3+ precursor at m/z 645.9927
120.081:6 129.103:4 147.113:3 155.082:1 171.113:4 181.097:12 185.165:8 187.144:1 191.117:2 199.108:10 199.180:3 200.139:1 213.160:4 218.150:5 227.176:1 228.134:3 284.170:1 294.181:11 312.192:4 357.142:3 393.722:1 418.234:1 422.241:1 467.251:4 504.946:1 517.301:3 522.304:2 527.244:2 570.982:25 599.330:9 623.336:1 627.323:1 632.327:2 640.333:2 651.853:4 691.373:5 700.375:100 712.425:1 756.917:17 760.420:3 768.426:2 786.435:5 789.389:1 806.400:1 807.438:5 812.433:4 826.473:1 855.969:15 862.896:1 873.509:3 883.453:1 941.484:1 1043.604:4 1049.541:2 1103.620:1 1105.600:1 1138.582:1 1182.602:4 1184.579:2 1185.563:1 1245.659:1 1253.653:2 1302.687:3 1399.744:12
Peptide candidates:
1. IVFASSFNEDNIPAFHK	probable, 90%
Theoretical neutral mass: 1934.9527 Da
Error: +1.9 ppm
Explained intensity: 12%
Bonds covered: 8 of 16
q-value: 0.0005
Neutral mass: 1934.956 Da
Specificity: one end was not made by the enzyme
Residues the ladder does not order: I1-V2, F3-F7, N8-E9, P13-F15
Peak identities:
ion	m/z
y1	147.113
y2	284.170
y5	599.330
y6	712.425
y7	826.473
y8	941.484
y10	1184.579
b2	213.160
y1-H2O	129.103
y9-NH3 2+	527.244
a2	185.165
imm. F	120.081

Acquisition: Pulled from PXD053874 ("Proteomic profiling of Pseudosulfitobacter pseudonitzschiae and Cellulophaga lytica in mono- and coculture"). Species listed for the study: Cellulophaga lytica and Pseudosulfitobacter pseudonitzschiae. Conditions of this sample: material: cells from agar colonies; medium: RMAR agar (1.2% agar). Digestion of the proteins employed trypsin. Setup: Orbitrap Exploris 480, HCD.